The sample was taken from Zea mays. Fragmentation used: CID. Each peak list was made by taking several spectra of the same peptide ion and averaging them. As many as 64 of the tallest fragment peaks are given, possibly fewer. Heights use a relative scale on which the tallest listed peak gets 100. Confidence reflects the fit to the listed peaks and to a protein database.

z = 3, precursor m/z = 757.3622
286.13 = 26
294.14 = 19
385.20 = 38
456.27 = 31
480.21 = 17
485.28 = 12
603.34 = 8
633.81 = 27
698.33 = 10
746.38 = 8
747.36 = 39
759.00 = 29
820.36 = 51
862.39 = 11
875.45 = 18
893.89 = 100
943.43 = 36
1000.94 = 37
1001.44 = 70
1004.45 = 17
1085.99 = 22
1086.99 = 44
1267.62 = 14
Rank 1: VGLDVFEDEPYMKPGLADM[Oxidation]K
Chance of being right: 0.99
Modified residues: oxidation on M19
Monoisotopic mass: 2269.0647 Da
Stretches of unproven order: G2-L3, E7-D8, P10-M12, P14-L16, A17-D18, M19-K20
Assignments:
int(GLD): 286.13
y2: 294.14
b4: 385.20
y4: 480.21
y11++: 633.81
y12++: 698.33
y7: 747.36
y14++: 820.36
y8: 875.45
y15++: 893.89
y16++: 943.43
y17++: 1000.94
y17++ isotope: 1001.44
b9: 1004.45
y19++: 1085.99